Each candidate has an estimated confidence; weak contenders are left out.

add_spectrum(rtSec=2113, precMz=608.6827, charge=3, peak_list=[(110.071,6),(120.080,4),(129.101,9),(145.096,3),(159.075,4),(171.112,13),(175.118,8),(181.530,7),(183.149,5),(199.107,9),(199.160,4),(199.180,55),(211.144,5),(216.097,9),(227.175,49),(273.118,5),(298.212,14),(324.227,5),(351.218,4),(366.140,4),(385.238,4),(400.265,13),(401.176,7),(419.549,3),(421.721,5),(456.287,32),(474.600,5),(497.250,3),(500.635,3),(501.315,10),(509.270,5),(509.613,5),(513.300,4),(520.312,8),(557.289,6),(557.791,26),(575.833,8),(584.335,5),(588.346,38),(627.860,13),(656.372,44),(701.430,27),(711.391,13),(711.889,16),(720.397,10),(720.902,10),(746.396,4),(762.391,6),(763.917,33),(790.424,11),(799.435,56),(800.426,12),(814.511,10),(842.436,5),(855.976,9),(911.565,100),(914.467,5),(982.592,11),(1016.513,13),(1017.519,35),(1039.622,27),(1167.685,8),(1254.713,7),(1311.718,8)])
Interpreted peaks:
* 175.118 = y1 +R
* 400.265 = y3 +PK
* 501.315 = y4 +T
* 588.346 = y5 +S
* 701.430 = y6 +L
* 351.218 = y6(2+)
* 814.511 = y7 +L
* 911.565 = y8 +P
* 456.287 = y8(2+)
* 982.592 = y9 +A
* 1039.622 = y10 +G
* 520.312 = y10(2+)
* 1167.685 = y11 +Q
* 1254.713 = y12 +S
* 627.860 = y12(2+)
* 1311.718 = y13 +G
* 656.372 = y13(2+)
* 720.397 = y14(2+) +Q
* 763.917 = y15(2+) +S
* 509.613 = y15(3+)
* 799.435 = y16(2+) +A
* 855.976 = y17(2+) +L
* 227.175 = b2 +LL
* 298.212 = b3 +A
* 385.238 = b4 +S
* 513.300 = b5 +Q
* 842.436 = b9
* 575.833 = y11-17(2+)
* 711.391 = y14-18(2+)
* 711.889 = y14-17(2+)
* 790.424 = y16-18(2+)
* 199.180 = a2
* 159.075 = internal-AS
* 171.112 = internal-TP-28
* 183.149 = internal-PL-28
* 199.107 = internal-TP
* 211.144 = internal-PL
* 216.097 = internal-SQ
* 273.118 = internal-SQG
* 324.227 = internal-PLL
* 401.176 = internal-QGSQ
* 720.902 = y14(2+) M+1
Best match: LLASQGSQGAPLLSTPKR
Certainty: secure
Mods: none; Molecular formula: C79H138N24O25; Monoisotopic mass: 1823.0265 Da; Precursor mass error: -0.1 ppm; Bond coverage: 16 of 17; Order taken from the database: P16-K17

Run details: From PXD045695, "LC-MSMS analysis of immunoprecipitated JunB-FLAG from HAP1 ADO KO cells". The sample material stems from Homo sapiens. The proteins had been digested by trypsin. Instrument: Orbitrap Eclipse; fragmentation: HCD.